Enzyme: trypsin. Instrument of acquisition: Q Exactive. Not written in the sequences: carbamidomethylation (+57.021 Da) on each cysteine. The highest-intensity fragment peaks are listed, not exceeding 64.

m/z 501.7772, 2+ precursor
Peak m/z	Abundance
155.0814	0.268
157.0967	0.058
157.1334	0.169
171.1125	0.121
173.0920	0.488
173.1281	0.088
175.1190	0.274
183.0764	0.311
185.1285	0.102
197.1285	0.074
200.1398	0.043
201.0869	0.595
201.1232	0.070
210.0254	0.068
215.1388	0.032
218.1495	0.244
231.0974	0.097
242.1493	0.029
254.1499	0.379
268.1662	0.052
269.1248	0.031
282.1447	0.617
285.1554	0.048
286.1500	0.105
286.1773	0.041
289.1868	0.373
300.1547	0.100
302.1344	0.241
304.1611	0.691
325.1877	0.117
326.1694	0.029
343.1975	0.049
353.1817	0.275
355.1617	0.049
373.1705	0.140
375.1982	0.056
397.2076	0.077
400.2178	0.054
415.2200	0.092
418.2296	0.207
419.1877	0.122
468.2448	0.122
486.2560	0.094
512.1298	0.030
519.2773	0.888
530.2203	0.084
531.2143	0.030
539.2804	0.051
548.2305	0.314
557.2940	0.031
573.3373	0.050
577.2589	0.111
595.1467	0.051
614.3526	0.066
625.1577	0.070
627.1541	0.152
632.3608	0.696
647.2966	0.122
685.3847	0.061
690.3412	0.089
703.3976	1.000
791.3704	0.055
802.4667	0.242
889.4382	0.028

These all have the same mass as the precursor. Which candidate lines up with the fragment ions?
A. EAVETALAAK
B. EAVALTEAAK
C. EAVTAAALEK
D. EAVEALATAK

Answer: B
The number of matched b and y ions is 6 for A, 9 for B, 4 for C and 5 for D.

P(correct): 0.99
Assigned peaks: [(218.1495, "y2"), (289.1868, "y3"), (418.2296, "y4"), (519.2773, "y5"), (632.3608, "y6"), (703.3976, "y7"), (802.4667, "y8"), (201.0869, "b2"), (300.1547, "b3"), (200.1398, "y2-H2O"), (201.1232, "y2-NH3"), (400.2178, "y4-H2O"), (614.3526, "y6-H2O"), (685.3847, "y7-H2O"), (343.1975, "y7-H2O^2"), (183.0764, "b2-H2O"), (282.1447, "b3-H2O"), (353.1817, "b4-H2O"), (173.0920, "a2"), (157.1334, "internal AL-CO"), (171.1125, "internal AV"), (185.1285, "internal AL"), (197.1285, "internal LT-H2O"), (215.1388, "internal LT"), (231.0974, "internal TE"), (242.1493, "internal AVA"), (268.1662, "internal ALT-H2O"), (286.1773, "internal ALT"), (302.1344, "internal TEA"), (373.1705, "internal TEAA"), (415.2200, "internal ALTE")]